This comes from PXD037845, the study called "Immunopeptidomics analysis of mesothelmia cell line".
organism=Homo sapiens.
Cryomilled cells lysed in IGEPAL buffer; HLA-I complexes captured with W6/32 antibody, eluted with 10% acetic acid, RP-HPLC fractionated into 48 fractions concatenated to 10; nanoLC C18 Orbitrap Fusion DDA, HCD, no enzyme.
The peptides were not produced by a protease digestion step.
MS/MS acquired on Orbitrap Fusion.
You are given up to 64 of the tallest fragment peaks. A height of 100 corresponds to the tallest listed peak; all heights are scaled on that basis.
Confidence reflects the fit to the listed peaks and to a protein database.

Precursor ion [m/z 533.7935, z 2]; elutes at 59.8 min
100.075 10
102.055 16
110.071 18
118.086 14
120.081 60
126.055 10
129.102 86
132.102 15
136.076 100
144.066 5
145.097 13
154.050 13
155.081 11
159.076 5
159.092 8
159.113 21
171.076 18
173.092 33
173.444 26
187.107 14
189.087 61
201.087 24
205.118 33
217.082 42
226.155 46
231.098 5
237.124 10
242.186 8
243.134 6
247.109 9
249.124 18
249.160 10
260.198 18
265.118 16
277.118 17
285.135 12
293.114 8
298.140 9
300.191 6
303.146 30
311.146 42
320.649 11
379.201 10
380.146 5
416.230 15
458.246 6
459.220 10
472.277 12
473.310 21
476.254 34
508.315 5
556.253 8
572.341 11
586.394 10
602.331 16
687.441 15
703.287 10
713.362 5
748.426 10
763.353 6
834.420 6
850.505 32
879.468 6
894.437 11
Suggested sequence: SEYTIGGVKI
Confidence in the match: 99%
Could also be: none found
Theoretical neutral mass: 1065.5706 Da | Precursor error: +1.7 ppm | Matched intensity: 29% | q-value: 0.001 | Protein match: Fanconi anemia group J protein (BRIP1, Q9BX63) | Position in protein: 6-15 | Protein's organism: Homo sapiens | Precursor neutral mass: 1065.572 Da
Matched peaks: 102.055 immonium E; 132.102 y(1); 136.076 immonium Y; 189.087 a(2); 217.082 b(2); 242.186 y(2)-H2O; 260.198 y(2); 380.146 b(3); 473.310 y(5); 586.394 y(6); 687.441 y(7); 850.505 y(8)